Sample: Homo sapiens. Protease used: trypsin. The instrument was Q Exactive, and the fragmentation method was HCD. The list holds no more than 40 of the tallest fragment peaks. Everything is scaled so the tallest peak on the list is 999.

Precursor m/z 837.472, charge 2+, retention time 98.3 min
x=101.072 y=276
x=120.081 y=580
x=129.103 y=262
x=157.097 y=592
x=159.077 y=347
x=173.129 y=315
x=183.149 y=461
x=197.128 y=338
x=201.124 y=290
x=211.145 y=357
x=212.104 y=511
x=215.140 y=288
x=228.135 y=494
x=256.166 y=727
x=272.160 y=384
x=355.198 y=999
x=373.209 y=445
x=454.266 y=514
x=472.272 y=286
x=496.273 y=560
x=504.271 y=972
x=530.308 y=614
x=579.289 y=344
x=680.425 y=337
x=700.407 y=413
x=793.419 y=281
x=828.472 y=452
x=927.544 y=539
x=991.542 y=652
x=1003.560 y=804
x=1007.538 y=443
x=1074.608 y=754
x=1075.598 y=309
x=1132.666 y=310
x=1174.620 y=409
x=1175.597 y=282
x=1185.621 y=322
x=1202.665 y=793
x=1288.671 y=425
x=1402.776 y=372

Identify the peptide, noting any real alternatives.
SALTVQFVQGIFVEK(+8.01) (very high)

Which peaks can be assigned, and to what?
m/z 530.308: y4
m/z 700.407: y6 +GI
m/z 828.472: y7 +Q
m/z 927.544: y8 +V
m/z 1074.608: y9 +F
m/z 1202.665: y10 +Q
m/z 1402.776: y12 +TV
m/z 159.077: b2 +SA
m/z 272.160: b3 +L
m/z 373.209: b4 +T
m/z 472.272: b5 +V
m/z 355.198: b4-18
m/z 454.266: b5-18
m/z 173.129: internal TV-28
m/z 197.128: internal LT-18
m/z 201.124: internal TV
m/z 215.140: internal LT
m/z 228.135: internal VQ
m/z 101.072: imm Q
m/z 120.081: imm F

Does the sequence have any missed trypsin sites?
The peptide contains none.

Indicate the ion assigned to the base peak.
m/z 355.198: b4-18, the first 4 residues (SALT), charge 1+ after loss of water.

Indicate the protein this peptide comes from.
Ras-related protein Rap-1A (RAP1A, P62834), residues 17 to 31 (not unique: other genes encoding it, 2).